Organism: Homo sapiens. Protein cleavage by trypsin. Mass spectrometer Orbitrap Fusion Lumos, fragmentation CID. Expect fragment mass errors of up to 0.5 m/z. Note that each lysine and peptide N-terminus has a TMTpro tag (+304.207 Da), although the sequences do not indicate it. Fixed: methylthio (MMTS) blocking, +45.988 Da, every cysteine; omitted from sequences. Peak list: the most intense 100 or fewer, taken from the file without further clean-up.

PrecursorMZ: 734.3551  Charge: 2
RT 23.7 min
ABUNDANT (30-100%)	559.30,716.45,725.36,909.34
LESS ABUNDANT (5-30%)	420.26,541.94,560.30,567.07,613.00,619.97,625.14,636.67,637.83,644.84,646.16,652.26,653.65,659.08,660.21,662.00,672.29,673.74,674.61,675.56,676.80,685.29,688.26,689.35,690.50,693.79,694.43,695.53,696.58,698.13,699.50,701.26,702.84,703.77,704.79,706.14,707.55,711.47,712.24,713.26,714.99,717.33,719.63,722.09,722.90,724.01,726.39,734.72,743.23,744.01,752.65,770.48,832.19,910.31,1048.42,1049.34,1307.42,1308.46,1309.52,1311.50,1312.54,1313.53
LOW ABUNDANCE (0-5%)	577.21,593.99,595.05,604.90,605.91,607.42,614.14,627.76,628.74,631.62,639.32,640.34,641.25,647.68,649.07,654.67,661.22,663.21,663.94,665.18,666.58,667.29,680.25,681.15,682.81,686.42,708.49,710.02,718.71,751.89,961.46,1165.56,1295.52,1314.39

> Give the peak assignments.
559.30 (y6+), 832.19 (y9+ +SAD), 961.46 (y10+ +E), 1048.42 (y11+ +S), 420.26 (b1+ +D), 909.34 (b6+), 1165.56 (b10+), 725.36 (p-H2O++), 560.30 (y6+ 13C), 910.31 (b6+ 13C), 1049.34 (y11+ 13C)

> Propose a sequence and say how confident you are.
DSESADAGGAQR, very likely

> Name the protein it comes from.
Sorting nexin-9 (SNX9, Q9Y5X1), residues 180 to 191.

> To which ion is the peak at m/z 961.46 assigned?
The peak at m/z 961.46 is the ion y10+, which here means the last 10 residues (ESADAGGAQR), charge 1+.

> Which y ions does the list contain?
y6, y9, y10 and y11.